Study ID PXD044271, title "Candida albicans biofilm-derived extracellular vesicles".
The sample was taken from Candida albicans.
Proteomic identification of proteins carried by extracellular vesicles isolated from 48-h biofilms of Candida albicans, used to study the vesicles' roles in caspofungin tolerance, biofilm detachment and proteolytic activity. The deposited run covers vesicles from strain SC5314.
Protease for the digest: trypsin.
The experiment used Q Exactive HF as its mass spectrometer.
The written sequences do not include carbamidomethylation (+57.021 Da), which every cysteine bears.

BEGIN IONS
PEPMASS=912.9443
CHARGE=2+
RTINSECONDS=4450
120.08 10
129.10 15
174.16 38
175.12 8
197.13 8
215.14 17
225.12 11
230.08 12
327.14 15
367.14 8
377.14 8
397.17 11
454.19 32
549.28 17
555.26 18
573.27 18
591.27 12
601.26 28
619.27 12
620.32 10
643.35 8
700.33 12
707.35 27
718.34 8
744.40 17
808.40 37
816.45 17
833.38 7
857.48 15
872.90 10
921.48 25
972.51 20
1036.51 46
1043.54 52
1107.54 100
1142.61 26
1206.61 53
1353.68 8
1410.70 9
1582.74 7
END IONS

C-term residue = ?
R = arginine.

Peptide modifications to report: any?
Yes, it is modified: oxidation on M15.

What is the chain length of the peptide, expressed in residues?
18 residues long.

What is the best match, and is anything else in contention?
1) ELGDGFVADLTSAGM[Oxidation]GLR (99%)

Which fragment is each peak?
imm F	120.08
y1	175.12
a2	215.14
b2-H2O	225.12
internal-GDG	230.08
internal-GDGF	377.14
b4-H2O	397.17
b5-H2O	454.19
y5	549.28
a6	591.27
b6-H2O	601.26
b6	619.27
y6	620.32
y7-CH4SO	643.35
b7-H2O	700.33
y7	707.35
b7	718.34
y8-CH4SO	744.40
y8	808.40
y9-CH4SO	857.48
y9	921.48
y10-CH4SO	972.51
y10	1036.51
y11-CH4SO	1043.54
y11	1107.54
y12-CH4SO	1142.61
y12	1206.61
y13	1353.68
y14	1410.70
y16	1582.74

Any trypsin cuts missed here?
Missed cleavages: none.